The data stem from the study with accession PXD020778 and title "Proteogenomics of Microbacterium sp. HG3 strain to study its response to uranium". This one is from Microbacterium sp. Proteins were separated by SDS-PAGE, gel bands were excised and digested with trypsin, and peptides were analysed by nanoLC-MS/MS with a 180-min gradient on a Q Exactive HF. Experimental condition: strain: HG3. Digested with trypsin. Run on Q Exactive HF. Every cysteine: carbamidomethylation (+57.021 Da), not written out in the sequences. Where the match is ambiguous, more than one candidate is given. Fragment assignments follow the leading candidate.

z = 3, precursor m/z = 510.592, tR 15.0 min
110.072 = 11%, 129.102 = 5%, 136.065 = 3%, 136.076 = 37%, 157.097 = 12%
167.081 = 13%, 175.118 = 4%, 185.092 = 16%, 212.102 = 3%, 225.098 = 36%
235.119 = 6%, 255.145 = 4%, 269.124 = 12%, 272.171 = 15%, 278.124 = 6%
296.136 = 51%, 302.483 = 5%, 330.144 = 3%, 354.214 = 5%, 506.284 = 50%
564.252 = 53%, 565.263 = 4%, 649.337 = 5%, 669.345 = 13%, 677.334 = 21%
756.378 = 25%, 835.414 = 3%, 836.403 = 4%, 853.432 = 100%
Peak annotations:
ion	m/z
y1 +R	175.12
y2 +P	272.17
y4 +PH	506.28
y5 +Y	669.35
y6 +S	756.38
y7 +P	853.43
b2 +SH	225.10
b3 +A	296.14
b6 +PNG	564.25
b7 +I	677.33
y2-17	255.15
y7-18	835.41
y7-17	836.40
b3-18	278.12
a7	649.34
internal PS-28	157.10
internal PS-18	167.08
internal PS	185.09
internal PN	212.10
internal PH	235.12
internal PNG	269.12
imm H	110.07
imm Y	136.08
Peptide: SHAPNGIPSYPHPR
Estimated probability: 99%
Formula: C68H100N22O19
Calculated mass: 1528.7535 Da
Matched intensity: 95%
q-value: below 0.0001
Observed mass: 1528.754 Da